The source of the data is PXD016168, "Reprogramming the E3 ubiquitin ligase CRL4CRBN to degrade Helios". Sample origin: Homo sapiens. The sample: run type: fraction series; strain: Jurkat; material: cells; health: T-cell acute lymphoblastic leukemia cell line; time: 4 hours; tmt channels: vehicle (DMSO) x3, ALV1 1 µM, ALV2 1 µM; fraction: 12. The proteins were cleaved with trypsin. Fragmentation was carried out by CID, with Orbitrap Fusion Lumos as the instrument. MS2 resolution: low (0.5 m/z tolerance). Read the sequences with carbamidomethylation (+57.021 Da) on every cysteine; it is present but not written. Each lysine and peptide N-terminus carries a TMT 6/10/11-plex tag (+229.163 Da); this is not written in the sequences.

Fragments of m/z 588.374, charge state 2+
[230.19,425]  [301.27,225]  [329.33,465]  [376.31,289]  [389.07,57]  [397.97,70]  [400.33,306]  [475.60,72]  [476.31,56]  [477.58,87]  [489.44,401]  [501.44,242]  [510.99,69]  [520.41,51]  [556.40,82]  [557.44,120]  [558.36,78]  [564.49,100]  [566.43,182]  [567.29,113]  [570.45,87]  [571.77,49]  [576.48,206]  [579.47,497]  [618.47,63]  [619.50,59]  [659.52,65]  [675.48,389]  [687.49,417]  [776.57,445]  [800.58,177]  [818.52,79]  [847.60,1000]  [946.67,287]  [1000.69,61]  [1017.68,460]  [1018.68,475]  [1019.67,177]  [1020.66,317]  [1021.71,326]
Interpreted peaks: 376.31 (y1), 489.44 (y2), 618.47 (y3), 675.48 (y4), 776.57 (y5), 389.07 (y5++), 847.60 (y6), 329.33 (b1), 400.33 (b2), 501.44 (b3), 687.49 (b5), 800.58 (b6), 301.27 (a1), 659.52 (a5), 579.47 (precursor-H2O++)
Proposed peptide: VATGELK (high, 99%)
Mods: only the fixed ones
Chemical formula: C47[13C]8H96N10[15N]2O15
Calculated mass: 1174.7327 Da
Matched intensity: 55%
Bond coverage: 6 of 6
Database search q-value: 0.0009
Protein: Histone deacetylase 4 (HDAC4, P56524)
Residues: 785-791
Neutral mass: 1174.733 Da